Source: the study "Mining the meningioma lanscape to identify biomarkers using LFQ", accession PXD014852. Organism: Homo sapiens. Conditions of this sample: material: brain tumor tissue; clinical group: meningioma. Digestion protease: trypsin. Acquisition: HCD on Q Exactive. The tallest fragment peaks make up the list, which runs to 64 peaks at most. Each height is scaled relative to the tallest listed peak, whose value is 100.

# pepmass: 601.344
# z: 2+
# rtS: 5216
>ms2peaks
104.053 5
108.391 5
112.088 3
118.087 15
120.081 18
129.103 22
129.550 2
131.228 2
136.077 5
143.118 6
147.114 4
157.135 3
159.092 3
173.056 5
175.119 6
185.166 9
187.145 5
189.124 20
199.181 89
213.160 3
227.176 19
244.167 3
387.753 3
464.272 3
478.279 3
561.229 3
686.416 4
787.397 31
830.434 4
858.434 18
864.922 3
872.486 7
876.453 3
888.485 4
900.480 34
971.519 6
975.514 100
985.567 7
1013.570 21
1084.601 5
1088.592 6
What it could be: {"IISSDRDLLAV": "99%"}
Mods: none
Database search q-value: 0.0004
Protein: X-ray repair cross-complementing protein 6 (XRCC6, P12956)
Residues: 75-85
Species: Homo sapiens
Precursor neutral mass: 1200.673 Da
Cleavage: one end was not made by the enzyme
Order taken from the database: S4-D5, R6-D7
Peak assignments:
m/z 975.514: y9
m/z 199.181: a2
m/z 900.480: b8
m/z 787.397: b7
m/z 1013.570: b9
m/z 189.124: y2
m/z 227.176: b2
m/z 118.087: y1
m/z 985.567: a9
m/z 872.486: a8
m/z 1088.592: y10
m/z 1084.601: b10
m/z 686.416: y6
m/z 888.485: y8
m/z 112.088: imm(R-NH3)